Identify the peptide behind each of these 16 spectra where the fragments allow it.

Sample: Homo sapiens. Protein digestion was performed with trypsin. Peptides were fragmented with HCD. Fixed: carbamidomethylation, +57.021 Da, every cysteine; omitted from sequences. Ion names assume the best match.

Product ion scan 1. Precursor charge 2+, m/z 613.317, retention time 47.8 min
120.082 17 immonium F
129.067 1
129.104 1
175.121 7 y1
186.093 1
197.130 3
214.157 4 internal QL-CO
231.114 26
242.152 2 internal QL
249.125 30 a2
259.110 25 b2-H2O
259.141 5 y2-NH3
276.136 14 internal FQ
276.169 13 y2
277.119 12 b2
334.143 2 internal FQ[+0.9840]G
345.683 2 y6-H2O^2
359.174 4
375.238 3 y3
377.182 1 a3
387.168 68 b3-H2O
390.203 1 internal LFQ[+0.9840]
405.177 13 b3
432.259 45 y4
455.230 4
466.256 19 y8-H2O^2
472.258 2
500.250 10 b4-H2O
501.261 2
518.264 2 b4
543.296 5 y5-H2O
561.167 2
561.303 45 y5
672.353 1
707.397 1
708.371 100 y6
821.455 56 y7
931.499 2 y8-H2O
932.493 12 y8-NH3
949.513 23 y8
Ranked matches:
* EFQLFQ[+0.9840]GVTR 0.99
Mods: deamidation on Q6
Formula: C56H84N14O17
From protein: tRNA (cytidine(32)/guanosine(34)-2'-O)-methyltransferase (FTSJ1, Q9UET6)

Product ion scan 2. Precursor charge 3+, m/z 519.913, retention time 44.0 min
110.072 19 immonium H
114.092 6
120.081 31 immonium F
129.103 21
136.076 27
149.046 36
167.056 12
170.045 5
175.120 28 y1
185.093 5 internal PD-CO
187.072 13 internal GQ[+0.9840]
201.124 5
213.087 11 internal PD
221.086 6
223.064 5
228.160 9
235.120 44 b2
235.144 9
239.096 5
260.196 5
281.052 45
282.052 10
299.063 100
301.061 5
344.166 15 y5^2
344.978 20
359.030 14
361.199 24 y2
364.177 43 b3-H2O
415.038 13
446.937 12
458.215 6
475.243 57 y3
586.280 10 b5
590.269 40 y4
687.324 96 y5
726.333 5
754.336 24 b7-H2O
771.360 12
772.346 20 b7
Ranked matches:
* HPFGFGQ[+0.9840]VPDNWR 0.95
Mods: deamidation on Q7
Formula: C73H96N20O19
From protein: Lysyl oxidase homolog 1 (LOXL1, Q08397)

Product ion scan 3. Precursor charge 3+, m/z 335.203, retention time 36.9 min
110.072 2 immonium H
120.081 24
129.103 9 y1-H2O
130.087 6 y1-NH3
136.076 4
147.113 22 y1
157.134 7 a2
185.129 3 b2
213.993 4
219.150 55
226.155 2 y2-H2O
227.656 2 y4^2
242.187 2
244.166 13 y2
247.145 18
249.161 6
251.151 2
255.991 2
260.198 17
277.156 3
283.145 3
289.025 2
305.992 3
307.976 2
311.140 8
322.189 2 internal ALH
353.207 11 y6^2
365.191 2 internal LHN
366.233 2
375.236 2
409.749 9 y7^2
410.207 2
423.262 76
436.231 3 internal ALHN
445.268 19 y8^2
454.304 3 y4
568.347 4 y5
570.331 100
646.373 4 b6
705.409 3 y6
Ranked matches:
* LALHNPLPK picked at isotope +1 0.90
Mods: none
Formula: C47H79N13O11
From protein: TERF1-interacting nuclear factor 2 (TINF2, Q9BSI4)

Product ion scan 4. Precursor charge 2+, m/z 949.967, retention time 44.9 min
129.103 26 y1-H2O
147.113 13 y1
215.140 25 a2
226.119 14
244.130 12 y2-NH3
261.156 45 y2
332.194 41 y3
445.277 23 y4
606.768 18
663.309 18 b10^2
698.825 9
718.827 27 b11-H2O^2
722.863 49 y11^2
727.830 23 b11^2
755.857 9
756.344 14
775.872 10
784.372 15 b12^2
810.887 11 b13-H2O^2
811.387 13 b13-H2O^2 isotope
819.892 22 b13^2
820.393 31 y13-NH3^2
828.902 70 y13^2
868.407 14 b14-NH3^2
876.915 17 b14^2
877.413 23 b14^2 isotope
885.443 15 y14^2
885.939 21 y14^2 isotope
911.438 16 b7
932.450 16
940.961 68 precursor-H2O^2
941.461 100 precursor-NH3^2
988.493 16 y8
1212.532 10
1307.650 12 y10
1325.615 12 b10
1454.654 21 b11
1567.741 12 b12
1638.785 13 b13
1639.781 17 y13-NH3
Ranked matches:
* ELPDHYRPWMEIANK 0.99
Mods: none
Formula: C86H127N23O24S
From protein: Indoleamine 2,3-dioxygenase 2 (IDO2, Q6ZQW0)

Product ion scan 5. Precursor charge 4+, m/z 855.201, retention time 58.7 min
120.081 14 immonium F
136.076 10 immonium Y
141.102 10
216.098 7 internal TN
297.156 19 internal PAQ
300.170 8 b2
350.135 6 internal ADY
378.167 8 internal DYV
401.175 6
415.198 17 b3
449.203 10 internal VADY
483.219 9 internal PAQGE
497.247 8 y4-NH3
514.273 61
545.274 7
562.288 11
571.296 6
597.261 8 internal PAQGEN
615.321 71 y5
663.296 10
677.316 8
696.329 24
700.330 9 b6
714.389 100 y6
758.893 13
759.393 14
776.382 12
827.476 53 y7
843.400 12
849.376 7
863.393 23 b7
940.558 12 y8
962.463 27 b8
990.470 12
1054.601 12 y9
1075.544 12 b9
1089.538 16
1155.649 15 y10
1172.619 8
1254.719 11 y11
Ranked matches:
* IWDVADYVIPAQGENVFFVVTNLIVTPNQR 0.99
Mods: none
Formula: C159H241N39O45
From protein: P2X purinoceptor 5 (P2RX5, Q93086)

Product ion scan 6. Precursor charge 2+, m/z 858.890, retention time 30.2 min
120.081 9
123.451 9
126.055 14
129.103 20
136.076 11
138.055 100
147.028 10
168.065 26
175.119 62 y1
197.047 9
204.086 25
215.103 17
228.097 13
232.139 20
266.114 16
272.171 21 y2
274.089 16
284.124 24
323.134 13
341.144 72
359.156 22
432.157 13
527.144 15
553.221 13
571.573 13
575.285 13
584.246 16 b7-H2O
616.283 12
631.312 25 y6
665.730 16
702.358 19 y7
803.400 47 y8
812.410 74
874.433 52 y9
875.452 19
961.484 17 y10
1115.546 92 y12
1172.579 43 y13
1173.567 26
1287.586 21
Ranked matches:
* [+43.0058]-ATSGANGPGSATASASNPR 0.90
Mods: carbamylation on the N-terminus
Formula: C66H109N25O29
From protein: CREB-regulated transcription coactivator 2 (CRTC2, Q53ET0)

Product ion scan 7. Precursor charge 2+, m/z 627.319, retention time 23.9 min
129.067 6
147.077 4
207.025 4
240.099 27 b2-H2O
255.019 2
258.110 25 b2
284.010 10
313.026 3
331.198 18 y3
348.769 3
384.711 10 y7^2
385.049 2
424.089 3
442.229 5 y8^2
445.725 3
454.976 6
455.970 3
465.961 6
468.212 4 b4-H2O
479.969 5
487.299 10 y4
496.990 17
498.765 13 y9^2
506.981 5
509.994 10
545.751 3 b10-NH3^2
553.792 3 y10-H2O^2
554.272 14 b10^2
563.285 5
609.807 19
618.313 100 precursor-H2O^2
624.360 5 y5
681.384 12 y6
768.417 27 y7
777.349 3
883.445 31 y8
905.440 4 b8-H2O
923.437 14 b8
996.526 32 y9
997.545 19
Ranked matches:
* EQLDSGHRPSK 0.99
Mods: none
Formula: C51H84N18O19
From protein: Reticulophagy regulator 1 (RETREG1, Q9H6L5)

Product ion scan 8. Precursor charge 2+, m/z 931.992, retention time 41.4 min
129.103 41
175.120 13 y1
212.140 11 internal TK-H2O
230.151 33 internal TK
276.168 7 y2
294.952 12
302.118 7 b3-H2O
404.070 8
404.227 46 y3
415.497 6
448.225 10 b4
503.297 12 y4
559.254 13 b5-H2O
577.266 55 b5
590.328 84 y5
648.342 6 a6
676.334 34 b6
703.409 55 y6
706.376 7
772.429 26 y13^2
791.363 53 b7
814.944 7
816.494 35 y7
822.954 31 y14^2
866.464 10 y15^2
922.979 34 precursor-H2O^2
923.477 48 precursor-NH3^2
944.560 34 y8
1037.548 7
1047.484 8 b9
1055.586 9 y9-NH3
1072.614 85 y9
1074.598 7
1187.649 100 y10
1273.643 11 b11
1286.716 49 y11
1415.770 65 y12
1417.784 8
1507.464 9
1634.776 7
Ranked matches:
* MSTKEVDQQLLSVQTR 0.99
Mods: none
Formula: C77H135N23O28S
From protein: Tubulin beta-1 chain (TUBB1, Q9H4B7)

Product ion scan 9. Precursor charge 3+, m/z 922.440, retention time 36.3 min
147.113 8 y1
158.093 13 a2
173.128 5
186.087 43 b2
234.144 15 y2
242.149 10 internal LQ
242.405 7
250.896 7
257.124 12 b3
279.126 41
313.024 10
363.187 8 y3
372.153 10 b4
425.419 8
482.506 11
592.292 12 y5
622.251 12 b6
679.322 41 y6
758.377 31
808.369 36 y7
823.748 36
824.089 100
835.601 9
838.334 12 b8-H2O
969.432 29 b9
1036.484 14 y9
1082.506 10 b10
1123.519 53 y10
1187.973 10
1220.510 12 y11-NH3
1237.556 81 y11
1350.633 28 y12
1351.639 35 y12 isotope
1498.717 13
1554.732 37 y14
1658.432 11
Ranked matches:
* NAADSYFSLLQGFINSLDESTQESK picked at isotope +1 0.90
Mods: none
Formula: C120H182N30O45
From protein: BRO1 domain-containing protein BROX (BROX, Q5VW32)

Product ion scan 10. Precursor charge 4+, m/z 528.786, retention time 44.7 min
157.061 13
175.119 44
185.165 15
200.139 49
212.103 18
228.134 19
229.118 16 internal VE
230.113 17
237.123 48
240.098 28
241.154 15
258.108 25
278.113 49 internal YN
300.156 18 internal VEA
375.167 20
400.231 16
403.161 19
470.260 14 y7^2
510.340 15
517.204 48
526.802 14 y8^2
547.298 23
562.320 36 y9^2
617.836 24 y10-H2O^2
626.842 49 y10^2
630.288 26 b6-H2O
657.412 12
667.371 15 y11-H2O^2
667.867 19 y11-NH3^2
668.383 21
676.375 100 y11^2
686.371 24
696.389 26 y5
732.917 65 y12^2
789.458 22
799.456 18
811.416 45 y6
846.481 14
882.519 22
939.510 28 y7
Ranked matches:
* [+42.0106]-GATYNVIVEALKDQQRHK 0.90
Mods: acetylation on the N-terminus
Formula: C92H150N28O29
From protein: Fibronectin (FN1, P02751)

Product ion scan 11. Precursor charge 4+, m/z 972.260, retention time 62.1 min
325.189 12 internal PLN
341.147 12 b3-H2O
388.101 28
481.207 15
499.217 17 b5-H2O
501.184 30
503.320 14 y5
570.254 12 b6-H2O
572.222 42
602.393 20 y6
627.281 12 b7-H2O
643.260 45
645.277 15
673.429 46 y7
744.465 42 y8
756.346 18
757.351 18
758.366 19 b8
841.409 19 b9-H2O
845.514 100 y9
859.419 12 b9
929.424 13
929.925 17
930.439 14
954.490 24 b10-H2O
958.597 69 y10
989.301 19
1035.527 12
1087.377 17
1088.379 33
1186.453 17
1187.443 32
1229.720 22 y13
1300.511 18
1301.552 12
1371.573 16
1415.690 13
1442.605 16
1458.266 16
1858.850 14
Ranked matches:
* ETQSAAGLTLPLNSDQTFHLM[+15.9949]SNLAGDVITAAVTAAIK 0.90
Mods: oxidation on M21
Formula: C168H277N45O58S
From protein: Reticulophagy regulator 1 (RETREG1, Q9H6L5)

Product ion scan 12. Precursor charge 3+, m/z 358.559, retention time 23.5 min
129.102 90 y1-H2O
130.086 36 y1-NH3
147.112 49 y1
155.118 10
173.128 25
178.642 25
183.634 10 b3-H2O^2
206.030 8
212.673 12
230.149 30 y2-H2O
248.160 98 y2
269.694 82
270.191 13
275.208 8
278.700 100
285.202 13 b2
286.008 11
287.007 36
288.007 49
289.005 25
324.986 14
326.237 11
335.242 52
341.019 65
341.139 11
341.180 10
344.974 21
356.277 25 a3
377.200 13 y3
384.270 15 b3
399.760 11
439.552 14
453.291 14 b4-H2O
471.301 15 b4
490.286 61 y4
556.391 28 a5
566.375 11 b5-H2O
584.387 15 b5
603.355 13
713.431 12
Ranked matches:
* RKVSIIETK 0.99
Mods: none
Formula: C47H88N14O14
From protein: Sentrin-specific protease 2 (SENP2, Q9HC62)

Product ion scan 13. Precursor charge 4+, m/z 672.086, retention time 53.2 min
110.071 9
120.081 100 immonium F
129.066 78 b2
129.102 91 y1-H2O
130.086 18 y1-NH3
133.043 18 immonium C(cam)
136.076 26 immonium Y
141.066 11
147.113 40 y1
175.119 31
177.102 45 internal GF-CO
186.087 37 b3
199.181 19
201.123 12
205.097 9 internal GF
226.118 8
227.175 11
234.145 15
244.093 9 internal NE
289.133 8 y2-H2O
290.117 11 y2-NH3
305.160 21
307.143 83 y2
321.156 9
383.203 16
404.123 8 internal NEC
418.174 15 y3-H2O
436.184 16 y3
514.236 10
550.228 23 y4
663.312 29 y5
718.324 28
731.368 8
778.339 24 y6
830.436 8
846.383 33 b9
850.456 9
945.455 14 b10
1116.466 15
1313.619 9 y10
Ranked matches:
* GAGFANRGDVLTGRPFYKDINECK 0.99
Mods: only the fixed ones
Formula: C117H181N35O36S
From protein: Fibrillin-2 (FBN2, P35556)

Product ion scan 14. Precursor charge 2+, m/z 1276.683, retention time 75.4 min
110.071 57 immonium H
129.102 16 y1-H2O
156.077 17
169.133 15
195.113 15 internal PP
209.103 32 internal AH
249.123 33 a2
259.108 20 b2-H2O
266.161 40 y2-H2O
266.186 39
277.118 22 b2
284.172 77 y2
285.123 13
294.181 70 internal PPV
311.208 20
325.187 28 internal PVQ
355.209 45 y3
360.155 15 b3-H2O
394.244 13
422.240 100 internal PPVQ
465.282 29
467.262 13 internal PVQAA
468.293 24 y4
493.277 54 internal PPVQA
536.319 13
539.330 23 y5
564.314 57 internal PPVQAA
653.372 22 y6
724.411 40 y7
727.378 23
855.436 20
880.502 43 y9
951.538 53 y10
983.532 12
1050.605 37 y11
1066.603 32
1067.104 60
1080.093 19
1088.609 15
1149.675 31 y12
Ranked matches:
* EFTPPVQAAYQK[+43.0058]VVAGVANALAHK 0.55
* [+43.0058]-EFTPPVQAAYQKVVAGVANALAHK 0.35
From protein: Hemoglobin subunit beta (HBB, P68871)

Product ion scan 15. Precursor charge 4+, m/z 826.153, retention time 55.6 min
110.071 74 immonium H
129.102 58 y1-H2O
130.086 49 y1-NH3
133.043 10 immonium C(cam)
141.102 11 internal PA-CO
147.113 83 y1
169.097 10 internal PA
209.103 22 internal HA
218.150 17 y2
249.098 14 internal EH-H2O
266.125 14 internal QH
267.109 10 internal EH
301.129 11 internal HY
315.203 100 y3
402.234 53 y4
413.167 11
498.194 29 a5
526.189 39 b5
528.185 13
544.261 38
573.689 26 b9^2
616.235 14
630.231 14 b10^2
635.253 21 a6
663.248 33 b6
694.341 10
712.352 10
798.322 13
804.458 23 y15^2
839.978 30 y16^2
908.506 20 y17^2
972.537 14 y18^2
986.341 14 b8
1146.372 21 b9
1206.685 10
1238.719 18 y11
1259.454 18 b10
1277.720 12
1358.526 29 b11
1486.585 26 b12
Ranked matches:
* SGDEHHYCCIVQHAGLAQPLRVELESPAK 0.99
Mods: only the fixed ones
Formula: C141H221N43O45S2
From protein: IgG receptor FcRn large subunit p51 (FCGRT, P55899)

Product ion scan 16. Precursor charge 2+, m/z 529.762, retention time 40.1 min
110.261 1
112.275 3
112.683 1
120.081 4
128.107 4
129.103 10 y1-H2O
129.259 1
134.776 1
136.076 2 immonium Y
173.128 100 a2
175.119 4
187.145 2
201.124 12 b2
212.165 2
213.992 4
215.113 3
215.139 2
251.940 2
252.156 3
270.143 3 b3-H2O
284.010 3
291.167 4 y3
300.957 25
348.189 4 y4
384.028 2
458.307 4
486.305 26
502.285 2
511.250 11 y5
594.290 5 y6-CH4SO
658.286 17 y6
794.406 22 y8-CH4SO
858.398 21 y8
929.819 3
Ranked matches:
* SISLM[+15.9949]YGGSK 0.99
Mods: oxidation on M5
Formula: C45H75N11O16S
From protein: Src-like-adapter (SLA, Q13239)